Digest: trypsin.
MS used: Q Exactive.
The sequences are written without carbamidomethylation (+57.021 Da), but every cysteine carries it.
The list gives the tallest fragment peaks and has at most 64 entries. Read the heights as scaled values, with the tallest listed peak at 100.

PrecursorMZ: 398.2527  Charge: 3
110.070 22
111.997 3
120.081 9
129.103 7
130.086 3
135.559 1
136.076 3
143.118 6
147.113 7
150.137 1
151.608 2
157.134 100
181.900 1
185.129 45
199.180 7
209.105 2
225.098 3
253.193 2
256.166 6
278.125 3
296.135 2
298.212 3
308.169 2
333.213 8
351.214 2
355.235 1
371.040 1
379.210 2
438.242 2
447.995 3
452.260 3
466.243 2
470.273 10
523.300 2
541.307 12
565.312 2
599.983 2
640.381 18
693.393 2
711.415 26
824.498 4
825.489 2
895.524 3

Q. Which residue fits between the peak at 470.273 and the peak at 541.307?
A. The gap equals 71.034 and corresponds to alanine (A), which has a residue mass of 71.037.

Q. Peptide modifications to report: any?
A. Modifications to report: none.

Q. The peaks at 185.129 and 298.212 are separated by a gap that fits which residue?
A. For a gap of 113.083, the match is leucine or isoleucine (L/I), with residue mass 113.084.

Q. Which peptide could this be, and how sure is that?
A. ALIALAVAHSVK, 99%

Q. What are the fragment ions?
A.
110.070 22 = immonium H
111.997 3 = unknown
120.081 9 = unknown
129.103 7 = y1-H2O+
130.086 3 = y1-NH3+
135.559 1 = unknown
136.076 3 = unknown
143.118 6 = unknown
147.113 7 = y1+
150.137 1 = unknown
151.608 2 = unknown
157.134 100 = a2+
181.900 1 = unknown
185.129 45 = b2+
199.180 7 = unknown
209.105 2 = int AH
225.098 3 = int HS
253.193 2 = unknown
256.166 6 = int ALA
278.125 3 = int AHS-H2O
296.135 2 = int AHS
298.212 3 = b3+
308.169 2 = unknown
333.213 8 = y3+
351.214 2 = unknown
355.235 1 = int ALAV
371.040 1 = unknown
379.210 2 = int AVAH
438.242 2 = unknown
447.995 3 = unknown
452.260 3 = y4-H2O+
466.243 2 = unknown
470.273 10 = y4+
523.300 2 = y5-H2O+
541.307 12 = y5+
565.312 2 = unknown
599.983 2 = unknown
640.381 18 = y6+
693.393 2 = unknown
711.415 26 = y7+
824.498 4 = y8+
825.489 2 = unknown
895.524 3 = unknown

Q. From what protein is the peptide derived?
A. 4-carboxymuconolactone decarboxylase (pcaC_2, S6A8Q6, Treponema pedis), residues 48 to 59.

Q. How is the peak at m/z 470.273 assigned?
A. Assignment for m/z 470.273: y4+, i.e. the last 4 residues (HSVK), charge 1+.

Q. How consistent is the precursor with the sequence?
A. Using the theoretical m/z of 398.2519, one obtains an error of +1.9 ppm.

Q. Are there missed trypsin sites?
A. Zero.